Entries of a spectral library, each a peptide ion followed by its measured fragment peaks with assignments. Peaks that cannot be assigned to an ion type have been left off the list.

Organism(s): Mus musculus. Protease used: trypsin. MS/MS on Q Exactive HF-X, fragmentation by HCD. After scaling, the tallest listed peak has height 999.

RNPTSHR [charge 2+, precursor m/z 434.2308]
> 70.066=366 (imm. P)
> 110.071=812 (imm. H)
> 112.086=187 (imm. R-NH3)
> 157.107=225 (y1-H2O)
> 175.119=999 (y1)
> 347.173=91 (b6++)
> 425.220=226 (precursor-H2O++)
> 425.717=481 (precursor-NH3++)
> 556.283=114 (b5)
> 597.305=275 (y5)
> 665.340=121 (a6)
> 693.334=225 (b6)
> 694.327=122 (y6-NH3)
> 711.349=120 (y6)
Confidence in the match: 95%